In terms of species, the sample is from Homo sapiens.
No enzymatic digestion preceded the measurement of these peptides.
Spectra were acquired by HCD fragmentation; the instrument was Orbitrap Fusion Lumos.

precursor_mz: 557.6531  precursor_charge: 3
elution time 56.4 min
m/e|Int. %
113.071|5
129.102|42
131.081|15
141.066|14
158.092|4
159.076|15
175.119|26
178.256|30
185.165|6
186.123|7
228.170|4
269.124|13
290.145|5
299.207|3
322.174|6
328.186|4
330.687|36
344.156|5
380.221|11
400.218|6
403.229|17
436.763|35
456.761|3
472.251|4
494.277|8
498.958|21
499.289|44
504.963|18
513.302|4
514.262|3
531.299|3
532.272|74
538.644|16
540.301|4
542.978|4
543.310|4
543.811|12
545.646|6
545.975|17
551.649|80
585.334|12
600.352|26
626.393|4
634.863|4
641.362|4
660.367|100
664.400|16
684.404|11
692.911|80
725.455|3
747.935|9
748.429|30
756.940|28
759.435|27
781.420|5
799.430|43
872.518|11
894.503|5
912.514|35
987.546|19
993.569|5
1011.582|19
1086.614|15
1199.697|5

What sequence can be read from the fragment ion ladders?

The neutral mass calculated from the precursor m/z 557.6531 and charge 3+ is 1669.937 Da.

y series read C-terminus first; origin at water plus a proton (19.018):
y1 175.119: +156.101 = R
y2 290.145: +115.026 = D
y3 403.229: +113.084 = L/I
y4 532.272: +129.043 = E
y5 660.367: +128.095 = K
y6 759.435: +99.068 = V
y7 872.518: +113.083 = L/I
y8 987.546: +115.028 = D
y9 1086.614: +99.068 = V
y10 1199.697: +113.083 = L/I
Between the last y ion and the whole peptide (MH+): 471.25 = a stretch of undetermined residues

b series (read from the N-terminus; start 1.007, a proton):
b2 159.076: +158.069 = a gap (could be A + S, or G + T, in either order)
b4 344.156: +185.080 = a gap (could be A + N, or G + Q, in either order)
b5 472.251: +128.095 = K
b6 585.334: +113.083 = L/I
b7 684.404: +99.070 = V
b8 799.430: +115.026 = D
b9 912.514: +113.084 = L/I
b10 1011.582: +99.068 = V

Together the steps give [gap 158.069][gap 185.080]KLVDLVKELDR, with each open stretch written as its mass. L stands for leucine or isoleucine, which have the same mass.

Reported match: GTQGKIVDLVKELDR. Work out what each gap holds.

The gap of 158.069 is GT, calculated 158.069.
The gap of 185.080 is QG, calculated 185.080.
Calculated mass 1669.936 Da; observed 1669.937 Da.

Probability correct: 99%
Explained peaks: 175.119 (y(1) +R) | 290.145 (y(2) +D) | 403.229 (y(3) +L) | 532.272 (y(4) +E) | 660.367 (y(5) +K) | 330.687 (y(5)^2) | 759.435 (y(6) +V) | 380.221 (y(6)^2) | 872.518 (y(7) +L) | 436.763 (y(7)^2) | 987.546 (y(8) +D) | 494.277 (y(8)^2) | 1086.614 (y(9) +V) | 543.811 (y(9)^2) | 1199.697 (y(10) +I) | 600.352 (y(10)^2) | 664.400 (y(11)^2 +K) | 692.911 (y(12)^2 +G) | 756.940 (y(13)^2 +Q) | 504.963 (y(13)^3) | 538.644 (y(14)^3 +T) | 159.076 (b(2) +GT) | 344.156 (b(4) +QG) | 472.251 (b(5) +K) | 585.334 (b(6) +I) | 684.404 (b(7) +V) | 799.430 (b(8) +D) | 400.218 (b(8)^2) | 912.514 (b(9) +L) | 456.761 (b(9)^2) | 1011.582 (b(10) +V) | 634.863 (b(12)^2 +KE) | 158.092 (y(1)-NH3) | 514.262 (y(4)-H2O) | 322.174 (y(5)-NH3^2) | 747.935 (y(13)-H2O^2) | 748.429 (y(13)-NH3^2) | 141.066 (b(2)-H2O) | 269.124 (b(3)-H2O) | 781.420 (b(8)-H2O) | 894.503 (b(9)-H2O) | 993.569 (b(10)-H2O) | 131.081 (a(2)) | 551.649 (precursor-H2O^3) | 186.123 (internal-GK) | 228.170 (internal-VK) | 299.207 (internal-GKI) | 328.186 (internal-IVD)